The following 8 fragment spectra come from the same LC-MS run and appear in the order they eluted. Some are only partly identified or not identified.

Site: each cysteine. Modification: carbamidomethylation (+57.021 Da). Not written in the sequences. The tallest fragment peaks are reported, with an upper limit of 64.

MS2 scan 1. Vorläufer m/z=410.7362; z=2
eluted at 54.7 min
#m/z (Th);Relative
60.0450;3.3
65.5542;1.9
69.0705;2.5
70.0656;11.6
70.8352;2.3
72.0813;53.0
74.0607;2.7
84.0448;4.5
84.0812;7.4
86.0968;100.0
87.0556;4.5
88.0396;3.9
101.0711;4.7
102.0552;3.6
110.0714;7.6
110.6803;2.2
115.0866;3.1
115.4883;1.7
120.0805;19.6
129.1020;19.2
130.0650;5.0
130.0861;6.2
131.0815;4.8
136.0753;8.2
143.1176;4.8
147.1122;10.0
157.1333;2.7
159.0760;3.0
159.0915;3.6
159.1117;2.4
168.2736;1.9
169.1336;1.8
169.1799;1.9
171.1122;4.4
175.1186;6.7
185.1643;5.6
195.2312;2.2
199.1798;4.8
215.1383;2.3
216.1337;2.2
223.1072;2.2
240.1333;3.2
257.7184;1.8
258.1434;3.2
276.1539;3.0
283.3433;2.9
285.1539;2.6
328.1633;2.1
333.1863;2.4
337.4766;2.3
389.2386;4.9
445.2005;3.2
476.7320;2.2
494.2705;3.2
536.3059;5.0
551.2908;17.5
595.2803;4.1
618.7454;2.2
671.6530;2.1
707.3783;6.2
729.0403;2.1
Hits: unidentified

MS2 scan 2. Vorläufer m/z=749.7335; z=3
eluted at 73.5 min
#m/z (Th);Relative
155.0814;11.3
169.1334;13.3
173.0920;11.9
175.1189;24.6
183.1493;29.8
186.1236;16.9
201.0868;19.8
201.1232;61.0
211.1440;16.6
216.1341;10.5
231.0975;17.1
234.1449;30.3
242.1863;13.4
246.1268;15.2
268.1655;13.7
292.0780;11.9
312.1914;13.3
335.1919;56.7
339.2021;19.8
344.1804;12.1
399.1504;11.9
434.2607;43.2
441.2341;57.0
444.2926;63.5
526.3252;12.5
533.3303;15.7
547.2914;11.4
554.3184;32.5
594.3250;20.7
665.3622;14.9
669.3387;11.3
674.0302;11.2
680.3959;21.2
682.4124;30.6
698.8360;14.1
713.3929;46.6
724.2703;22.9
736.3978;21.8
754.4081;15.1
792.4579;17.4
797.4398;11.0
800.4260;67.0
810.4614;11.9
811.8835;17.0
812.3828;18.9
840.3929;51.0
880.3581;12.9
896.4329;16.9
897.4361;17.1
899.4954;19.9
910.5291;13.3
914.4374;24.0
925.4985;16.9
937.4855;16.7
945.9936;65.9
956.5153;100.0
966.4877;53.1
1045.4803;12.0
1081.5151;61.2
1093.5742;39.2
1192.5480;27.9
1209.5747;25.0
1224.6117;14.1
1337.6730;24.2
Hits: none found

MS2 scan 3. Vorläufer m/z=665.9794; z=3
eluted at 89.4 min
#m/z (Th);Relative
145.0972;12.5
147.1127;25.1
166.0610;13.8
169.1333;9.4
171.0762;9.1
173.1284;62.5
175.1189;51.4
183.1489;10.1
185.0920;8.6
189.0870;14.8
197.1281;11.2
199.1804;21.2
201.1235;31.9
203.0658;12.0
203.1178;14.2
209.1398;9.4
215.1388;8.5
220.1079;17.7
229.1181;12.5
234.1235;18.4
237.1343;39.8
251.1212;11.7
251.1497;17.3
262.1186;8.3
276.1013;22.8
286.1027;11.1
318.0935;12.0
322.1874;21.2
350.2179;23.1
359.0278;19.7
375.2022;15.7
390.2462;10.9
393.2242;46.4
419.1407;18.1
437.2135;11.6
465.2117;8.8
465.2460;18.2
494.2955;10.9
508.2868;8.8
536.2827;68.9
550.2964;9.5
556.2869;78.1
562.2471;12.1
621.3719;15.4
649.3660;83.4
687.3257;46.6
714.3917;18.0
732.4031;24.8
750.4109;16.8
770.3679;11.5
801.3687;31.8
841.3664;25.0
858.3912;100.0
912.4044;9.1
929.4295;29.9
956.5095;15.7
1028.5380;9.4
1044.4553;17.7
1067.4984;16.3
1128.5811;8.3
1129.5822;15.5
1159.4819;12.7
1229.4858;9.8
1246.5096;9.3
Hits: unidentified

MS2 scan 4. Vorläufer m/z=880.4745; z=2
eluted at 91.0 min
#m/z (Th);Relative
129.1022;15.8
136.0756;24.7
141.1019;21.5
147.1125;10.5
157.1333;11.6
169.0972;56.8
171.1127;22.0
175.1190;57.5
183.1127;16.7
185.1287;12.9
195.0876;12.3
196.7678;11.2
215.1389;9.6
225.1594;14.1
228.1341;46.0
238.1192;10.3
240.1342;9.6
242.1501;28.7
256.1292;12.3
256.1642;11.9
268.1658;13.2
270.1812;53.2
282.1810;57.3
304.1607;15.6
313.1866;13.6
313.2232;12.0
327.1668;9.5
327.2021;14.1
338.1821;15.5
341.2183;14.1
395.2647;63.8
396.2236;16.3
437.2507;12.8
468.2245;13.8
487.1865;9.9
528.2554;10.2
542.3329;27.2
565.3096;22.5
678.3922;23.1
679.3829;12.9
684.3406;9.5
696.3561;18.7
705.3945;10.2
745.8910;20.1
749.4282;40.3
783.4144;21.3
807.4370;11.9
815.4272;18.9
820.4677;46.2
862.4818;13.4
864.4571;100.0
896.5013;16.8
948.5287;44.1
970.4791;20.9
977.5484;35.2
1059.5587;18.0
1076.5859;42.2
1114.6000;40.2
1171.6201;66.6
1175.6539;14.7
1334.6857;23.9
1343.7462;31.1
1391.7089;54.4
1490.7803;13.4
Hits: no peptide assigned

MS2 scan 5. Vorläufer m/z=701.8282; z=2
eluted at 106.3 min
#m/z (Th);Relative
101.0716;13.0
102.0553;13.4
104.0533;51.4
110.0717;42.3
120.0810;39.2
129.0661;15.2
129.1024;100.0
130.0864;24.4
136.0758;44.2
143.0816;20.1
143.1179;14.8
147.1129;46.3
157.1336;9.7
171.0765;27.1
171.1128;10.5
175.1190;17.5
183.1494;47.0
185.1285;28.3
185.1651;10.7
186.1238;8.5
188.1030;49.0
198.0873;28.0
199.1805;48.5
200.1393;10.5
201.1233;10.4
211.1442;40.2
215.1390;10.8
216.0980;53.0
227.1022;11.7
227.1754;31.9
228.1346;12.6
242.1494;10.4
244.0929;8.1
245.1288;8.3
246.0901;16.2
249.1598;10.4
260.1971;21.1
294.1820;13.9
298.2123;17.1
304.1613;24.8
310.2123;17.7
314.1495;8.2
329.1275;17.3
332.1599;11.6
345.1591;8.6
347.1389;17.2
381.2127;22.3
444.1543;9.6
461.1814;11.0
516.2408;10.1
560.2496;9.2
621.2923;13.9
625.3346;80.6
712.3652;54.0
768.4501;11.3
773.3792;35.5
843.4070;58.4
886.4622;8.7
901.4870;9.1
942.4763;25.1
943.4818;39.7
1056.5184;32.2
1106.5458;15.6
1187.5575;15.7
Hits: no reliable match

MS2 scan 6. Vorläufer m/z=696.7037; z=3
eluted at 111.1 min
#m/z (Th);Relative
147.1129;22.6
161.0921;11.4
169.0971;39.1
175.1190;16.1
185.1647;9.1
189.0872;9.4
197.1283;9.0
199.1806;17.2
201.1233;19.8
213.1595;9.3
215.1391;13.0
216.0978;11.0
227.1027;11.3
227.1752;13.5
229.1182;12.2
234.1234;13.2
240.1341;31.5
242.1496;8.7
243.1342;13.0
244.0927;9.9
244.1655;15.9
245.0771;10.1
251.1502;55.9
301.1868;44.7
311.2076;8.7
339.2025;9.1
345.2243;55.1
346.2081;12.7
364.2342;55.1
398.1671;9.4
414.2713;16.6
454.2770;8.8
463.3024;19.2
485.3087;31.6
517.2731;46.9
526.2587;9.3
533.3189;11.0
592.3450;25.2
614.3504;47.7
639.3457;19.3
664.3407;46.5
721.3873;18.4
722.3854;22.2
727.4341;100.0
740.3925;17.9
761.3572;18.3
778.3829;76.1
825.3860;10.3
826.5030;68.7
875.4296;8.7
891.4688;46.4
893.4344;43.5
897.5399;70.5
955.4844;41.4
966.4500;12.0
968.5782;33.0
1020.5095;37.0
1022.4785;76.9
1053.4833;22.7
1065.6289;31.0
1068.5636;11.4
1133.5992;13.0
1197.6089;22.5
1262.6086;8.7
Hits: unassigned

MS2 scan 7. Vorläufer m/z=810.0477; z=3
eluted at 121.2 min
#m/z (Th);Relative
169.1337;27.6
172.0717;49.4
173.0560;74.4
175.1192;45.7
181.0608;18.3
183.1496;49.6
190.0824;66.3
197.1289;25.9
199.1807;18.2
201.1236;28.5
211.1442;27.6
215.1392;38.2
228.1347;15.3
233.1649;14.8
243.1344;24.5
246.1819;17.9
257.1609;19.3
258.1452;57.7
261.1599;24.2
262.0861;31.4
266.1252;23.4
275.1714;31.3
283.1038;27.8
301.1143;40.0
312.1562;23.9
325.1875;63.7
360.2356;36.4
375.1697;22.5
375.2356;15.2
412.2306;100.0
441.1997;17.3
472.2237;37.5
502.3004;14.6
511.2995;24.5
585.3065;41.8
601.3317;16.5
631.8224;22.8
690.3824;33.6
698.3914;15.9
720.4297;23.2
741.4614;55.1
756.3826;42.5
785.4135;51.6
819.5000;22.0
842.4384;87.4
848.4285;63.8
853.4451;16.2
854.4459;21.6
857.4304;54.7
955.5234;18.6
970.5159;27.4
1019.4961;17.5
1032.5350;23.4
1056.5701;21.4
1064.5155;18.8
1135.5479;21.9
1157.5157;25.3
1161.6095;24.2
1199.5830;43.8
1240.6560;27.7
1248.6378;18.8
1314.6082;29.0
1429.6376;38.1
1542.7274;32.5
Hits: no reliable match

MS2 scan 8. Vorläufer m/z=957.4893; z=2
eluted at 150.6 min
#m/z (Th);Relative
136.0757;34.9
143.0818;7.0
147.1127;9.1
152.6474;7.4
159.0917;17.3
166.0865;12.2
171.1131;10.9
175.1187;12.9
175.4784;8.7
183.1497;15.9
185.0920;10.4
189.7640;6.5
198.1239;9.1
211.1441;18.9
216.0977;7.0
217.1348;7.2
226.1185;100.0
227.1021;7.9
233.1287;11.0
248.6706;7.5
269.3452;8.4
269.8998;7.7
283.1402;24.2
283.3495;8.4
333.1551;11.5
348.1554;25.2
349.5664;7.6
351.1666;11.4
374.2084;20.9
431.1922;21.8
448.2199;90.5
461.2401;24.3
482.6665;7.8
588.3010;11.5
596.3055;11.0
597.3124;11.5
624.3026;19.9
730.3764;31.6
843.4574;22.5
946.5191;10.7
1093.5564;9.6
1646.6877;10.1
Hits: unknown

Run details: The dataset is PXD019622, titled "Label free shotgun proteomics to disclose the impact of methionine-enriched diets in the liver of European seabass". Biological source: Dicentrarchus labrax. Sample details: material: liver; time: 85 days of feeding. The protease used was trypsin. The mass spectrometer was Q Exactive.